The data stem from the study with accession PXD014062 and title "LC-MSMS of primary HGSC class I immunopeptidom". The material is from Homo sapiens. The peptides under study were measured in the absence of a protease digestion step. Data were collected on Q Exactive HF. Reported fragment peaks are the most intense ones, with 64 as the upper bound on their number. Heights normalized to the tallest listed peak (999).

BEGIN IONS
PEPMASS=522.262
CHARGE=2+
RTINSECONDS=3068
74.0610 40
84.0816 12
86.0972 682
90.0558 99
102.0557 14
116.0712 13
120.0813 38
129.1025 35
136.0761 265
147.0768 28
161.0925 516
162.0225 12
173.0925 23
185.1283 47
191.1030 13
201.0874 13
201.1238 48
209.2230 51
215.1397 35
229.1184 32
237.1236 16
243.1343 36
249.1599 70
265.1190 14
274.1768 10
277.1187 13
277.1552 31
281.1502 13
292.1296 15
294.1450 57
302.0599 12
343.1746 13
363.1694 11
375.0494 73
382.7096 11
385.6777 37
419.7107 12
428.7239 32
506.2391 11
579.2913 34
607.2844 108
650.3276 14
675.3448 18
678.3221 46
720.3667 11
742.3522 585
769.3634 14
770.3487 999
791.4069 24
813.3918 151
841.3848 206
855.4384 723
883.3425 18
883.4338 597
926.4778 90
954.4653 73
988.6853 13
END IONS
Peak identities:
ion	m/z
Imm-T	74.0610
Imm-L/I	86.0972
y1	90.0558
Imm-E	102.0557
Imm-Y	136.0761
y2	161.0925
internal-IA	185.1283
internal-TY-CO	237.1236
internal-YI-CO	249.1599
internal-TY	265.1190
y3	274.1768
internal-YI	277.1552
b3	343.1746
b6++	385.6777
a5	579.2913
b5	607.2844
a6	742.3522
b6	770.3487
a7	855.4384
b7	883.4338
a8	926.4778
b8	954.4653
Suggested sequence: GERTYYIAA
Match confidence: high
Chemical formula: C47H70N12O15
Calculated mass: 1042.5084 Da
Backbone bonds with an ion: 5 of 8
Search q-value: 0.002
Organism: Homo sapiens
Precursor neutral mass: 1042.509 Da
Order not fixed by the main ion series: G1-R3, T4-Y5